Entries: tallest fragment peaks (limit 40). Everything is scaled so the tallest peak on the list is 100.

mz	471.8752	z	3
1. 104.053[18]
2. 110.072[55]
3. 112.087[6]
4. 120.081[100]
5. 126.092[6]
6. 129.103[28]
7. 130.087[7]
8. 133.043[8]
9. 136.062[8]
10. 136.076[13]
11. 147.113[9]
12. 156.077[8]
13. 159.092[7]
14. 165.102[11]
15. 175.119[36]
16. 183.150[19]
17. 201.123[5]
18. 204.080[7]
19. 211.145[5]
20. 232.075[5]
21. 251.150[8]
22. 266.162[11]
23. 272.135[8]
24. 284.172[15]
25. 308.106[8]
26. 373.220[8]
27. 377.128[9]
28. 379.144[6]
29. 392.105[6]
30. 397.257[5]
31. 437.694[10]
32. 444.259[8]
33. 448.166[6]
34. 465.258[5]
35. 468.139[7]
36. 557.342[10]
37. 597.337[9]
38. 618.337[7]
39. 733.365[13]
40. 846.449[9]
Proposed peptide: FC[Carbamidomethyl]C[Carbamidomethyl]AFMAELHK
Reliability: very strong
PTMs: carbamidomethylation on C2 and carbamidomethylation on C3
Elemental formula: C62H92N16O16S3
Precursor mass error: -0.1 ppm
Explained intensity: 59%
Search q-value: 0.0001
Source protein: NADP-specific glutamate dehydrogenase (gdh, P00369)
Position in protein: 132-142
Measured neutral mass: 1412.604 Da
Residues whose order the peaks leave open: F1-C2, A4-M6, A7-E8
Fragment matches:
M immonium: 104.053
H immonium: 110.072
F immonium: 120.081
y1-H2O: 129.103
y1-NH3: 130.087
C(cam) immonium: 133.043
y1: 147.113
internal C[Carbamidomethyl]A-CO: 204.080
internal C[Carbamidomethyl]A: 232.075
internal LH: 251.150
y2-H2O: 266.162
y2: 284.172
b2: 308.106
internal C[Carbamidomethyl]AF: 379.144
internal C[Carbamidomethyl]C[Carbamidomethyl]A: 392.105
y3: 397.257
b3: 468.139
y5: 597.337

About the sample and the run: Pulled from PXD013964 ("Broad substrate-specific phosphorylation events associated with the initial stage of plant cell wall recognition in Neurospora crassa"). Sample origin: Neurospora crassa. Recorded for this sample: strain: FGSC 2489; genotype: wild type; medium: Vogel's salts, pre-grown on 2% sucrose; treatment: glucomannodextrins; dose: 2 mM; time: 2 minute; extract: IMAC phosphopeptide enrichment. Digestion: trypsin. Acquired on Q Exactive.